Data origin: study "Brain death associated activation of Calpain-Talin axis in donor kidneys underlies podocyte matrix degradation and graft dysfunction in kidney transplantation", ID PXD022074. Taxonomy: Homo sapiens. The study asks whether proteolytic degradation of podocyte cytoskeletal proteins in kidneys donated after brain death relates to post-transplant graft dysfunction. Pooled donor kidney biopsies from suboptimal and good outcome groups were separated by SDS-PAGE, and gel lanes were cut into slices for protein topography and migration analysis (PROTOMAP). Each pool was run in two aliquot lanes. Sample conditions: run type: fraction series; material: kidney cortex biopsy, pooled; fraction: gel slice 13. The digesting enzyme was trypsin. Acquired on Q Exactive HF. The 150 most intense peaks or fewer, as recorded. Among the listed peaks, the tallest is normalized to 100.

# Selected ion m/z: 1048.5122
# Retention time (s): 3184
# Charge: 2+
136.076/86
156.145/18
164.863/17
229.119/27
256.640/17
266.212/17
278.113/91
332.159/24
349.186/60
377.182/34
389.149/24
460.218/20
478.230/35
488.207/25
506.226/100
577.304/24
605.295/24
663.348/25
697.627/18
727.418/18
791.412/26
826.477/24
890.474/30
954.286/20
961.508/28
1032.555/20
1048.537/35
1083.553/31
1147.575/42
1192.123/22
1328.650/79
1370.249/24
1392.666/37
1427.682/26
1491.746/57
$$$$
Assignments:
663.348	y5+
791.412	y6+
890.474	y7+
961.508	y8+
1032.555	y9+
1147.575	y10+
1392.666	y12+
1491.746	y13+
278.113	b3+
377.182	b4+
506.226	b5+
605.295	b6+
826.477	y7-CH4SO+
488.207	b5-H2O+
349.186	a4+
478.230	a5+
577.304	a6+
229.119	internal VE
389.149	internal MDAA
136.076	immonium Y
Shortlist:
#1 GGYVEVVNMDAAVQQQM[Oxidation]LK | 0.99
Chemical formula: C89H146N24O30S2
Explained intensity: 68%
Cleavages seen: 11 of 18
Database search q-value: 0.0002
Protein match: Alanine aminotransferase 1 (GPT, P24298)
Taxon: Homo sapiens
Precursor neutral mass: 2095.010 Da
Order not shown by the fragments: G1-Y3, N8-M9, Q15-K19